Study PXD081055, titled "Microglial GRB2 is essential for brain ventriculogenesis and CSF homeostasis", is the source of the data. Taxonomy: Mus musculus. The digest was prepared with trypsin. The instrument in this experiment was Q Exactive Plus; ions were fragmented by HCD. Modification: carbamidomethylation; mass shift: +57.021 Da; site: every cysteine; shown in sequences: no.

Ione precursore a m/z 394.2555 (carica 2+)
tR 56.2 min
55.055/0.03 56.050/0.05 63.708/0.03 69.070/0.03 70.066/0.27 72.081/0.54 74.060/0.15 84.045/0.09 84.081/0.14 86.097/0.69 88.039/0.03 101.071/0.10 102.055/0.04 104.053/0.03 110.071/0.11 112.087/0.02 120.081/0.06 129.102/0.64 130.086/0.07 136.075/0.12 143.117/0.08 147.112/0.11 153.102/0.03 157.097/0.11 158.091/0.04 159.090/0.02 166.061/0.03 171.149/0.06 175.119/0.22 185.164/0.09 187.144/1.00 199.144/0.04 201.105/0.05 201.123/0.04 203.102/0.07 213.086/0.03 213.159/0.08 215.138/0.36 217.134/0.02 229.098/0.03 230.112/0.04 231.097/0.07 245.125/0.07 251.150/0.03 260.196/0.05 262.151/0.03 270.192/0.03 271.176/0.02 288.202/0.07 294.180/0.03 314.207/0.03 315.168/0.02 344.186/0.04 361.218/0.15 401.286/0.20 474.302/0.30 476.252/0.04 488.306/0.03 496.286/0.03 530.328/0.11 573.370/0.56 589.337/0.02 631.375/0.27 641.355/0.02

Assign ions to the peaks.
- 175.119: y1
- 262.151: y2
- 361.218: y3
- 474.302: y4
- 573.370: y5
- 215.138: b2
- 314.207: b3
- 158.091: y1-NH3
- 245.125: y2-NH3
- 74.060: a1
- 187.144: a2
- 185.164: internal-LV-CO
- 213.159: internal-LV
- 72.081: V immonium
- 86.097: L/I immonium
- 112.087: R-NH3 immonium

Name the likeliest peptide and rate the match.
TLVLVSR
How sure: almost certain